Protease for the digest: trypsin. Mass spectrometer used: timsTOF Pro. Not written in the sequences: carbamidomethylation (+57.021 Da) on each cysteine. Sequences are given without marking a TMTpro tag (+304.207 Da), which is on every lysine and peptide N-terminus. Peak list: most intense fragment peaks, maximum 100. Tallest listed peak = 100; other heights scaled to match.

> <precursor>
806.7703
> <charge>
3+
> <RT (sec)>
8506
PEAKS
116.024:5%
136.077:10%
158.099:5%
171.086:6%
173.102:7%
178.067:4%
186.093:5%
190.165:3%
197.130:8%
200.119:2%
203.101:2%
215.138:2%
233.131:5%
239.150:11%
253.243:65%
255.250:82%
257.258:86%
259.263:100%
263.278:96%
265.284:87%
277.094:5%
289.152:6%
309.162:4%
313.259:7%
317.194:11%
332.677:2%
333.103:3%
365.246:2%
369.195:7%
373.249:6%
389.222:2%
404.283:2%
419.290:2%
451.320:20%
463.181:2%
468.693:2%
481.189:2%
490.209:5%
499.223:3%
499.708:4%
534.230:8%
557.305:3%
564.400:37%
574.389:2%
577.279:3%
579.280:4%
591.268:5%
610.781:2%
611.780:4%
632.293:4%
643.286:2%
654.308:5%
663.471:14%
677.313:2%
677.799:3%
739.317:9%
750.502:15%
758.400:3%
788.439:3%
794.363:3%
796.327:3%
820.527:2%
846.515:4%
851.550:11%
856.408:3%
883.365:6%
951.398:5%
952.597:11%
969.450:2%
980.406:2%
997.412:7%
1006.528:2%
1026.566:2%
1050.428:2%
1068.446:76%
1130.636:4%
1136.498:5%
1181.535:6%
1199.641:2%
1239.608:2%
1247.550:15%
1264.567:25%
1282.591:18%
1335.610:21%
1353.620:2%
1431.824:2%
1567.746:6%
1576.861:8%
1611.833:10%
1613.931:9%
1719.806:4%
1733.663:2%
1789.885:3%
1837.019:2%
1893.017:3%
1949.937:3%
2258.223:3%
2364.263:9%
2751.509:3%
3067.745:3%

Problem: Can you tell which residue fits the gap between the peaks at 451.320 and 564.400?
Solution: With a residue mass of 113.084, leucine or isoleucine (L/I) matches the gap of 113.080.

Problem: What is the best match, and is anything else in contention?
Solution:
#1 NCCGSNALTALTTSVLK (prob. 99%)

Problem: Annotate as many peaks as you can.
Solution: y1 451.320, y2 564.400, b2 579.280, y3 663.471, b3 739.317, y4 750.502, b4 796.327, y5 851.550, b5 883.365, y6 952.597, b6 997.412, b7-H2O 1050.428, b7 1068.446, b8 1181.535, b9-H2O 1264.567, b9 1282.591, b10-H2O 1335.610, b10 1353.620, b12 1567.746

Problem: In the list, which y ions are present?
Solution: y1, y2, y3, y4, y5 and y6.

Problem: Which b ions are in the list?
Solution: b2, b3, b4, b5, b6, b7, b8, b9, b10 and b12.